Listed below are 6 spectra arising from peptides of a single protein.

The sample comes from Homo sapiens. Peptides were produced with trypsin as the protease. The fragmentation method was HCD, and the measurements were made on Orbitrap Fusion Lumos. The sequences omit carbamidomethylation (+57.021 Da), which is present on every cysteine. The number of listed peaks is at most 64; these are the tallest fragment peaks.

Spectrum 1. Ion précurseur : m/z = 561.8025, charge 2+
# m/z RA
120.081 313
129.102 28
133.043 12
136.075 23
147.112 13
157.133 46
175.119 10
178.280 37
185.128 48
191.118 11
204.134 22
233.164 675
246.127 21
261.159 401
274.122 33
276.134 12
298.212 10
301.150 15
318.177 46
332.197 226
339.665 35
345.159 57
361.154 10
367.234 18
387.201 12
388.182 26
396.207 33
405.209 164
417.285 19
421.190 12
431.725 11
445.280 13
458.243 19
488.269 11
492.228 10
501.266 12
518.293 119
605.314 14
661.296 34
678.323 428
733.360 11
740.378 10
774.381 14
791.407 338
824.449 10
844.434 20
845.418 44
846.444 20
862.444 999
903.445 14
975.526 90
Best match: FLALCISNGK
Est. probability: 99%
Lower-ranked matches: none in contention
Peak assignments: 862.444 is y8, 233.164 is a2, 678.323 is y6, 261.159 is b2, 791.407 is y7, 120.081 is imm F, 332.197 is b3, 405.209 is y4, 518.293 is y5, 975.526 is y9, 345.159 is int(ALC), 185.128 is int(LA), 157.133 is int(LA-CO), 318.177 is y3, 845.418 is y8-NH3, 339.665 is y6 2+, 661.296 is y6-NH3, 396.207 is y7 2+, 274.122 is int(LC), 129.102 is y1-H2O, 388.182 is y4-NH3, 204.134 is y2, 246.127 is int(LC-CO), 844.434 is y8-H2O, 417.285 is a4, 458.243 is int(LALC), 301.150 is y3-NH3, 605.314 is b5, 774.381 is y7-NH3, 147.112 is y1, 445.280 is b4, 501.266 is y5-NH3, 387.201 is y4-H2O, 133.043 is imm C(cam), 488.269 is y9 2+, 431.725 is y8 2+, 298.212 is int(LAL), 361.154 is int(CIS)

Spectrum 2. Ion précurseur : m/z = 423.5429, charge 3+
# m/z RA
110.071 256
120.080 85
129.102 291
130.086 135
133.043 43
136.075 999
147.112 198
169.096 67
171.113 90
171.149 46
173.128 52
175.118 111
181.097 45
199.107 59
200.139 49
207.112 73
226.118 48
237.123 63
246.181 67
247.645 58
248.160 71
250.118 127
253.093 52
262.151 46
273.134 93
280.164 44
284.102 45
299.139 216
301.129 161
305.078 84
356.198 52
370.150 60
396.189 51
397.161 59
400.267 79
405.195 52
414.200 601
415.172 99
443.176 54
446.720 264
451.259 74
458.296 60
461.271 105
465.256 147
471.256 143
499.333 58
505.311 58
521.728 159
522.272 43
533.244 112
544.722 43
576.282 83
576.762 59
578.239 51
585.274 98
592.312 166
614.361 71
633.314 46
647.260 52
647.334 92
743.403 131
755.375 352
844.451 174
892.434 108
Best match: VNYHYMSQVK
Est. probability: 99%
Lower-ranked matches: none in contention
Peak assignments: 136.075 is imm Y, 755.375 is y6, 129.102 is y1-H2O, 446.720 is y7 2+, 110.071 is imm H, 147.112 is y1, 592.312 is y5, 130.086 is y1-NH3, 892.434 is y7, 461.271 is y4, 415.172 is int(NYH), 585.274 is y9 2+, 246.181 is y2, 576.762 is y9-NH3 2+, 578.239 is int(NYHY)

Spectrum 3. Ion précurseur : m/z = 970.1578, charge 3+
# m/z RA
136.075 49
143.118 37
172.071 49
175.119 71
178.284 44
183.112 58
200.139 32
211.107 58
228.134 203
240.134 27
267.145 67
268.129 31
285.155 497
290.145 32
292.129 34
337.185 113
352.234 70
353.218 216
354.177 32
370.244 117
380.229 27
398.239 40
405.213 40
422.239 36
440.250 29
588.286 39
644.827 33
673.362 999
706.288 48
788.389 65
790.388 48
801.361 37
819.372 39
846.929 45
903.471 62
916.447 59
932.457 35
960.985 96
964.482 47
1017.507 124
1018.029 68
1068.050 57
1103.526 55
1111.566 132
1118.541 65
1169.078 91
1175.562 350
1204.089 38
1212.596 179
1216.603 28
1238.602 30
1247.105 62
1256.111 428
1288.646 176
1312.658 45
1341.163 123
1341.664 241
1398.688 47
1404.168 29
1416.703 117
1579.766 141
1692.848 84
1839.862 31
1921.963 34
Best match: LNGLSSDSTIDILYQLGTTQDPGTKDR
Est. probability: 99%
Lower-ranked matches: none in contention
Peak assignments: 673.362 is y6, 285.155 is b3, 1256.111 is y23 2+, 1175.562 is y11, 1341.664 is y25 2+ isotope, 228.134 is b2, 1212.596 is y22 2+, 1288.646 is y12, 1579.766 is y14, 1111.566 is y20 2+, 1341.163 is y25 2+, 1416.703 is y13, 370.244 is a4, 337.185 is y6 2+, 960.985 is y17 2+, 1169.078 is y21 2+, 1692.848 is y15, 175.119 is y1, 267.145 is b3-H2O, 788.389 is y7, 1118.541 is y10, 1247.105 is y23-H2O 2+, 903.471 is y16 2+, 916.447 is y8, 211.107 is b2-NH3, 1068.050 is y19 2+, 1103.526 is b11, 172.071 is int(NG), 136.075 is imm Y, 790.388 is y14 2+, 964.482 is parent-NH3 3+, 1398.688 is y13-H2O, 846.929 is y15 2+, 1312.658 is y24 2+, 398.239 is b4, 405.213 is int(LYQ), 588.286 is y11 2+, 1204.089 is y22-NH3 2+, 932.457 is y26 3+, 292.129 is int(YQ), 644.827 is y12 2+, 200.139 is a2, 290.145 is y2, 268.129 is b3-NH3, 1216.603 is b12, 380.229 is b4-H2O

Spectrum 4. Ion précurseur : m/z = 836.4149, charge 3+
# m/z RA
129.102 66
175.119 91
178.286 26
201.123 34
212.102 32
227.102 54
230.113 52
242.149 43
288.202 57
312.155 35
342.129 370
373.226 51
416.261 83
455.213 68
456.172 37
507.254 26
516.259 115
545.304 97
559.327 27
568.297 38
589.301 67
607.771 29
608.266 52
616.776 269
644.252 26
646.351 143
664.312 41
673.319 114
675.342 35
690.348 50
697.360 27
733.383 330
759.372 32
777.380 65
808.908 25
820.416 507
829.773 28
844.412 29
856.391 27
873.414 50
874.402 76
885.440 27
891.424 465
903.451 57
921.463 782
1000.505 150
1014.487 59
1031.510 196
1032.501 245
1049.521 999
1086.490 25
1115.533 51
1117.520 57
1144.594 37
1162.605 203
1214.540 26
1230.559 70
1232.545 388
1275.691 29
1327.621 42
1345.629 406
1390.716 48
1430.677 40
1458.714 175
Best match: KMLSETSNPEDLIQTSSTEQLR
Est. probability: 99%
Lower-ranked matches: none in contention
Peak assignments: 1049.521 is y9, 921.463 is y8, 820.416 is y7, 891.424 is b8, 1345.629 is b12, 1232.545 is b11, 342.129 is int(PED), 733.383 is y6, 616.776 is b11 2+, 1032.501 is y9-NH3, 1162.605 is y10, 1031.510 is y9-H2O, 1458.714 is b13, 646.351 is y5, 516.259 is y9-H2O 2+, 673.319 is b12 2+, 545.304 is y4, 175.119 is y1, 416.261 is y3, 874.402 is b8-NH3, 455.213 is int(PEDL), 589.301 is b5, 777.380 is b7, 903.451 is y8-H2O, 1117.520 is b10, 288.202 is y2, 227.102 is int(PE), 608.266 is b11-NH3 2+, 230.113 is int(QT), 373.226 is b3, 690.348 is b6, 873.414 is b8-H2O, 1390.716 is y12, 242.149 is int(IQ), 1327.621 is b12-H2O, 664.312 is b12-H2O 2+, 568.297 is int(PEDLI), 456.172 is int(NPED), 1144.594 is y10-H2O, 201.123 is int(LS), 759.372 is b7-H2O, 212.102 is int(NP), 844.412 is b15 2+, 607.771 is b11-H2O 2+, 1275.691 is y11, 1214.540 is b11-H2O, 808.908 is y14 2+

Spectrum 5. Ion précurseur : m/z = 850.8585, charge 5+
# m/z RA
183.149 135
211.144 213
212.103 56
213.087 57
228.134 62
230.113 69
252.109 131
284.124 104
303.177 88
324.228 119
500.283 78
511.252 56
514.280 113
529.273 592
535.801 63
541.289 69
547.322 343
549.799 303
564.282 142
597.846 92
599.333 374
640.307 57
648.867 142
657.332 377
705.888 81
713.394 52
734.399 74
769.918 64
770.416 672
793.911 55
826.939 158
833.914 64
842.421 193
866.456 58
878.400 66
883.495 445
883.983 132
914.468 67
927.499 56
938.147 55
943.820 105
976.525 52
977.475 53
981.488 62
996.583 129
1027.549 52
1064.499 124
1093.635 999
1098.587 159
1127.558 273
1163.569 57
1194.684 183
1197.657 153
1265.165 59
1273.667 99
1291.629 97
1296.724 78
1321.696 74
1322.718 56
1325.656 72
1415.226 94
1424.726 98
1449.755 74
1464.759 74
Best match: RKGELESNLAVVNGANISVIQHESPADVQTPLIIQPEQR
Est. probability: 99%
Lower-ranked matches: none in contention
Peak assignments: 1093.635 is y9, 770.416 is y6, 529.273 is y4, 883.495 is y7, 657.332 is y5, 599.333 is b11 2+, 547.322 is y9 2+, 549.799 is b10 2+, 211.144 is int(PL), 1194.684 is y10, 1098.587 is b10, 826.939 is b16 2+, 1197.657 is b11, 648.867 is b12 2+, 183.149 is int(PL-CO), 996.583 is y8, 324.228 is int(PLI), 514.280 is b9 2+, 943.820 is b27 3+, 284.124 is int(PAD), 1273.667 is b24 2+, 1415.226 is b27 2+, 597.846 is y10 2+, 303.177 is y2, 705.888 is b13 2+, 1296.724 is b12, 1464.759 is b28 2+, 734.399 is b14 2+, 541.289 is b10-NH3 2+, 230.113 is int(QT), 914.468 is b8, 769.918 is b15 2+, 228.134 is int(NL), 1265.165 is b24-NH3 2+, 640.307 is y5-NH3, 212.103 is int(QT-H2O), 511.252 is int(PADVQ), 1027.549 is b9, 713.394 is b6, 976.525 is b19 2+

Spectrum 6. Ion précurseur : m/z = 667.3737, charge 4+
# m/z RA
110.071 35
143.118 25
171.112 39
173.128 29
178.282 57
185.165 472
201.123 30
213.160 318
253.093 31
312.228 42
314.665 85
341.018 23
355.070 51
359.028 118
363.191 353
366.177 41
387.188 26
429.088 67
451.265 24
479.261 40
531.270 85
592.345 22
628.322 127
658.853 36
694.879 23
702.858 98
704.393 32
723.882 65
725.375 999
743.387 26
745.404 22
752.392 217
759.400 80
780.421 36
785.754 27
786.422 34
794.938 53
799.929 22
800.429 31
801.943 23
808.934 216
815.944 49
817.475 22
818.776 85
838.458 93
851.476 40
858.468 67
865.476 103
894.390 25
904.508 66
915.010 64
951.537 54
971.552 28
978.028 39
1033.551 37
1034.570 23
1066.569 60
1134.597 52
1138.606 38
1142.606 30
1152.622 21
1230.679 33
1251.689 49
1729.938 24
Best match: LVVATDISTHSLILHDLIPPPVCR
Est. probability: 99%
Lower-ranked matches: none in contention
Peak assignments: 725.375 is y6, 185.165 is a2, 363.191 is y6 2+, 213.160 is b2, 628.322 is y5, 838.458 is y7, 531.270 is y4, 314.665 is y5 2+, 818.776 is y22 3+, 858.468 is b16 2+, 915.010 is b17 2+, 1066.569 is y9, 951.537 is y8, 312.228 is b3, 366.177 is int(LHD), 479.261 is int(ILHD), 171.112 is int(VA), 978.028 is y17 2+, 658.853 is y11 2+, 110.071 is imm H, 253.093 is int(HD), 201.123 is int(IS), 1142.606 is y20 2+, 173.128 is int(IS-CO), 971.552 is b18 2+, 785.754 is y21 3+, 387.188 is int(VATD), 143.118 is int(VA-CO), 451.265 is int(HSLI), 1034.570 is y18 2+

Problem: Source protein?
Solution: Dual E2 ubiquitin-conjugating enzyme/E3 ubiquitin-protein ligase BIRC6 (BIRC6, Q9NR09).